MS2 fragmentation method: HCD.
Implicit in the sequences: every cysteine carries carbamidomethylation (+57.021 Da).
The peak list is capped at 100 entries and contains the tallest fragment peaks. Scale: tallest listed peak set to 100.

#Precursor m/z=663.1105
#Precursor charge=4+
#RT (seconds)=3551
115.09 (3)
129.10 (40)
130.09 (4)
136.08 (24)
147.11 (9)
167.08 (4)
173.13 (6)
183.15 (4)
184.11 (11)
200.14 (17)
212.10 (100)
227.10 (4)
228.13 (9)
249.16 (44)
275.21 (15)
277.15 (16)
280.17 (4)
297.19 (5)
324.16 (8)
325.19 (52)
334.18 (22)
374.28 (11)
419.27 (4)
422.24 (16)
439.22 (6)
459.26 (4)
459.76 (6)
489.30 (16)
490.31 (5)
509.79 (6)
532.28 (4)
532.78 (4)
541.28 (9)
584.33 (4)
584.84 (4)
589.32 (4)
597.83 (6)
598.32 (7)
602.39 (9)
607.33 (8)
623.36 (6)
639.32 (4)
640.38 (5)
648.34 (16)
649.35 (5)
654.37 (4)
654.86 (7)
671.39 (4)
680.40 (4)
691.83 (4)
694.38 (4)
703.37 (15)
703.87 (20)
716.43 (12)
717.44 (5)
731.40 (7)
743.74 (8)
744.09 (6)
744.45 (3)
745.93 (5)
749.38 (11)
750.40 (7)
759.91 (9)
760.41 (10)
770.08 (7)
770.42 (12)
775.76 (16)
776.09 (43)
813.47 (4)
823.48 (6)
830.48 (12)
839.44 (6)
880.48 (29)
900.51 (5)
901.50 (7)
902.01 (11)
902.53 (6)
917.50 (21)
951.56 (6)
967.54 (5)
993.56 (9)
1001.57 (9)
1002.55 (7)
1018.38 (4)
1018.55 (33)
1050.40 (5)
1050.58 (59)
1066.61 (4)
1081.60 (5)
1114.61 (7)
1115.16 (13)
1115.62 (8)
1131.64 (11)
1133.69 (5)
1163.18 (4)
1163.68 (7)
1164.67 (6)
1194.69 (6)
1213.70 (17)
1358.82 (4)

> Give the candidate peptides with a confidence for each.
PNLPPETVDSLKNILTSNNIDVKK (0.90)

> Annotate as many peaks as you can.
y1	147.11
y2	275.21
y3	374.28
y4	489.30
y5	602.39
y6	716.43
y7	830.48
y8	917.50
y8 2+	459.26
y9	1018.55
y10	1131.64
y16 2+	901.50
y18 2+	1001.57
y20 2+	1114.61
y21 3+	775.76
b2	212.10
b3	325.19
b4	422.24
b6	648.34
b7	749.38
b13 2+	703.37
b14 2+	759.91
y1-H2O	129.10
y1-NH3	130.09
a2	184.11
a3	297.19
internal-PPE	324.16
b13 2+ M+1	703.87
y16 2+ M+1	902.01

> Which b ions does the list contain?
b2, b3, b4, b6, b7, b13 and b14.

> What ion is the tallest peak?
That peak, m/z 212.10, is b2: the first 2 residues (PN), charge 1+.

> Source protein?
Apolipoprotein D (APOD, P05090), residues 153 to 176.